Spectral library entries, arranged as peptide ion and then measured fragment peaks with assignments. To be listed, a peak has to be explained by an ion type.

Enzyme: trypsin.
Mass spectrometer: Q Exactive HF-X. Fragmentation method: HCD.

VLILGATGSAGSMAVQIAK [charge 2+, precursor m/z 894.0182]
Masse 101.073 Int. 125 (Imm-Q); Masse 129.104 Int. 210 (y1-H2O); Masse 130.088 Int. 98 (y1-NH3); Masse 147.115 Int. 292 (y1); Masse 185.167 Int. 303 (a2); Masse 201.126 Int. 223 (y2-NH3); Masse 213.163 Int. 1000 (b2); Masse 218.153 Int. 416 (y2);
Masse 284.201 Int. 126 (internal-ILG); Masse 326.248 Int. 734 (b3); Masse 331.238 Int. 232 (y3); Masse 442.273 Int. 104 (y4-NH3); Masse 459.299 Int. 223 (y4); Masse 847.490 Int. 103 (y8); Masse 904.500 Int. 507 (y9); Masse 975.540 Int. 187 (y10);
Masse 1062.575 Int. 180 (y11); Masse 1119.598 Int. 474 (y12); Masse 1220.648 Int. 488 (y13); Masse 1291.693 Int. 166 (y14); Masse 1348.707 Int. 512 (y15); Masse 1461.800 Int. 180 (y16)
Probability: 0.99

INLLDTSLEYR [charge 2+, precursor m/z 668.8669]
Masse 136.077 Int. 646 (Imm-Y); Masse 173.131 Int. 77 (internal-SL-CO); Masse 175.121 Int. 59 (y1); Masse 183.115 Int. 110 (internal-SL-H2O); Masse 199.183 Int. 71 (internal-LL-CO); Masse 200.142 Int. 162 (a2); Masse 201.126 Int. 77 (internal-SL); Masse 211.110 Int. 114 (b2-NH3);
Masse 227.178 Int. 40 (internal-LL); Masse 228.137 Int. 1000 (b2); Masse 229.120 Int. 27 (internal-LD); Masse 243.138 Int. 19 (internal-LE); Masse 313.228 Int. 26 (a3); Masse 321.160 Int. 20 (y2-NH3); Masse 323.211 Int. 19 (b3-H2O); Masse 324.196 Int. 29 (b3-NH3);
Masse 338.187 Int. 139 (y2); Masse 341.222 Int. 408 (b3); Masse 456.251 Int. 20 (internal-NLLD); Masse 467.233 Int. 40 (y3); Masse 580.317 Int. 43 (y4); Masse 768.398 Int. 309 (y6); Masse 865.417 Int. 53 (y7-H2O); Masse 883.425 Int. 737 (y7);
Masse 996.512 Int. 513 (y8); Masse 1109.596 Int. 322 (y9); Masse 1223.641 Int. 110 (y10)
Probability: 0.99

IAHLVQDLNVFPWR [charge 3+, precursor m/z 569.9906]
Masse 101.072 Int. 45 (Imm-Q); Masse 110.073 Int. 76 (Imm-H); Masse 120.083 Int. 344 (Imm-F); Masse 157.135 Int. 96 (a2); Masse 158.094 Int. 18 (y1-NH3); Masse 159.093 Int. 65 (Imm-W); Masse 175.121 Int. 252 (y1); Masse 185.131 Int. 66 (b2);
Masse 186.126 Int. 90 (internal-NV-CO); Masse 201.126 Int. 87 (internal-DL-CO); Masse 209.105 Int. 25 (internal-AH); Masse 214.121 Int. 53 (internal-NV); Masse 219.151 Int. 46 (internal-VF-CO); Masse 223.158 Int. 25 (internal-HL-CO); Masse 228.138 Int. 77 (internal-VQ); Masse 229.121 Int. 38 (internal-DL);
Masse 229.632 Int. 145 (y3^2); Masse 244.095 Int. 50 (internal-QD); Masse 245.131 Int. 18 (internal-FP); Masse 247.147 Int. 30 (internal-VF); Masse 251.154 Int. 46 (internal-HL); Masse 256.148 Int. 26 (internal-PW-CO); Masse 284.143 Int. 53 (internal-PW); Masse 303.167 Int. 60 (y4^2);
Masse 322.191 Int. 254 (b3); Masse 341.224 Int. 25 (internal-LVQ); Masse 343.166 Int. 37 (internal-VQD); Masse 344.175 Int. 32 (y2-NH3); Masse 361.201 Int. 85 (y2); Masse 380.708 Int. 42 (b7-NH3^2); Masse 389.222 Int. 188 (b7^2); Masse 407.282 Int. 49 (a4);
Masse 421.262 Int. 40 (internal-AHLV); Masse 435.277 Int. 197 (b4); Masse 437.250 Int. 28 (b8-NH3^2); Masse 440.245 Int. 49 (y3-H2O); Masse 441.229 Int. 133 (y3-NH3); Masse 445.764 Int. 62 (b8^2); Masse 458.257 Int. 1000 (y3); Masse 502.788 Int. 47 (b9^2);
Masse 506.350 Int. 31 (a5); Masse 534.348 Int. 214 (b5); Masse 552.322 Int. 68 (b10^2); Masse 587.320 Int. 20 (y4-H2O); Masse 588.299 Int. 62 (y4-NH3); Masse 605.327 Int. 843 (y4); Masse 662.408 Int. 112 (b6); Masse 704.396 Int. 341 (y5);
Masse 759.425 Int. 22 (b7-H2O); Masse 760.406 Int. 30 (b7-NH3); Masse 777.436 Int. 490 (b7); Masse 818.441 Int. 479 (y6); Masse 890.521 Int. 138 (b8); Masse 976.566 Int. 22 (a9); Masse 987.548 Int. 22 (b9-NH3); Masse 1004.568 Int. 202 (b9)
Probability: 0.99

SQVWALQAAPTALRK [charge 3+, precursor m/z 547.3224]
Masse 101.073 Int. 124 (Imm-Q); Masse 129.104 Int. 99 (y1-H2O); Masse 130.088 Int. 38 (y1-NH3); Masse 145.099 Int. 44 (internal-TA-CO); Masse 147.115 Int. 92 (y1); Masse 157.135 Int. 33 (internal-AL-CO); Masse 159.094 Int. 120 (Imm-W); Masse 173.094 Int. 33 (internal-TA);
Masse 185.130 Int. 39 (internal-AL); Masse 188.106 Int. 38 (a2); Masse 198.090 Int. 31 (b2-H2O); Masse 199.074 Int. 113 (b2-NH3); Masse 200.106 Int. 36 (internal-QA); Masse 200.142 Int. 49 (y3-NH3^2); Masse 216.101 Int. 1000 (b2); Masse 230.132 Int. 50 (internal-WA-CO);
Masse 240.137 Int. 40 (internal-AAP); Masse 242.153 Int. 89 (internal-LQ); Masse 258.127 Int. 174 (internal-WA); Masse 258.163 Int. 64 (internal-VW-CO); Masse 270.149 Int. 26 (internal-APT); Masse 271.143 Int. 35 (internal-QAA); Masse 286.159 Int. 161 (internal-VW); Masse 298.145 Int. 27 (b3-NH3);
Masse 313.191 Int. 110 (internal-ALQ); Masse 315.171 Int. 181 (b3); Masse 343.227 Int. 180 (y6^2); Masse 357.197 Int. 187 (internal-VWA); Masse 371.213 Int. 55 (internal-WAL); Masse 378.745 Int. 29 (y7^2); Masse 384.230 Int. 64 (internal-ALQA); Masse 469.291 Int. 45 (y9-H2O^2);
Masse 469.782 Int. 73 (y9-NH3^2); Masse 478.296 Int. 38 (y9^2); Masse 487.341 Int. 52 (y4); Masse 499.276 Int. 42 (internal-WALQ); Masse 501.251 Int. 36 (b4); Masse 534.836 Int. 96 (y10^2); Masse 555.264 Int. 32 (b5-NH3); Masse 570.361 Int. 100 (y11^2);
Masse 572.288 Int. 112 (b5); Masse 588.390 Int. 67 (y5); Masse 654.886 Int. 42 (y12-NH3^2); Masse 663.398 Int. 143 (y12^2); Masse 685.447 Int. 879 (y6); Masse 712.931 Int. 82 (y13^2); Masse 756.482 Int. 270 (y7); Masse 813.435 Int. 26 (b7);
Masse 827.519 Int. 367 (y8); Masse 938.551 Int. 31 (y9-NH3); Masse 955.580 Int. 223 (y9); Masse 1068.666 Int. 86 (y10); Masse 1139.703 Int. 90 (y11)
Probability: 0.99

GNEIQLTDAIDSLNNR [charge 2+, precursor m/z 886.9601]
Masse 155.048 Int. 66 (b2-NH3); Masse 172.074 Int. 329 (b2); Masse 175.121 Int. 130 (y1); Masse 197.131 Int. 58 (internal-LT-H2O); Masse 214.157 Int. 41 (internal-IQ-CO); Masse 215.144 Int. 45 (internal-LT); Masse 242.153 Int. 166 (internal-IQ); Masse 244.096 Int. 54 (internal-NE);
Masse 273.123 Int. 43 (a3); Masse 283.109 Int. 48 (b3-H2O); Masse 284.091 Int. 225 (b3-NH3); Masse 289.166 Int. 94 (y2); Masse 301.118 Int. 1000 (b3); Masse 357.182 Int. 37 (internal-NEI); Masse 386.211 Int. 80 (a4); Masse 396.193 Int. 47 (b4-H2O);
Masse 397.176 Int. 131 (b4-NH3); Masse 403.210 Int. 134 (y3); Masse 414.204 Int. 245 (b4); Masse 516.299 Int. 69 (y4); Masse 524.254 Int. 38 (b5-H2O); Masse 525.238 Int. 144 (b5-NH3); Masse 542.263 Int. 113 (b5); Masse 603.329 Int. 394 (y5);
Masse 638.326 Int. 55 (b6-NH3); Masse 655.350 Int. 104 (b6); Masse 671.349 Int. 60 (y12-H2O^2); Masse 718.359 Int. 622 (y6); Masse 756.400 Int. 42 (b7); Masse 831.443 Int. 223 (y7); Masse 902.480 Int. 316 (y8); Masse 1017.509 Int. 399 (y9);
Masse 1101.531 Int. 40 (y10-NH3); Masse 1118.558 Int. 780 (y10); Masse 1213.630 Int. 49 (y11-H2O); Masse 1231.644 Int. 506 (y11); Masse 1341.690 Int. 64 (y12-H2O); Masse 1342.683 Int. 177 (y12-NH3); Masse 1359.704 Int. 403 (y12); Masse 1472.778 Int. 43 (y13)
Probability: 0.90

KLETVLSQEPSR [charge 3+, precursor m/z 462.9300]
Masse 101.073 Int. 150 (Imm-Q); Masse 102.057 Int. 133 (Imm-E); Masse 158.095 Int. 64 (y1-NH3); Masse 175.121 Int. 516 (y1); Masse 180.108 Int. 172 (y3^2); Masse 262.155 Int. 98 (y2); Masse 299.654 Int. 99 (y5-H2O^2); Masse 342.180 Int. 83 (y3-NH3);
Masse 343.662 Int. 52 (y6-NH3^2); Masse 359.208 Int. 1000 (y3); Masse 371.230 Int. 64 (b3); Masse 470.242 Int. 98 (y4-H2O); Masse 472.283 Int. 83 (b4); Masse 488.252 Int. 447 (y4); Masse 553.343 Int. 172 (b5-H2O); Masse 571.352 Int. 619 (b5);
Masse 599.285 Int. 142 (y5-NH3); Masse 616.312 Int. 264 (y5); Masse 684.440 Int. 218 (b6); Masse 685.330 Int. 53 (y6-H2O); Masse 686.318 Int. 79 (y6-NH3); Masse 703.345 Int. 434 (y6)
Probability: 0.99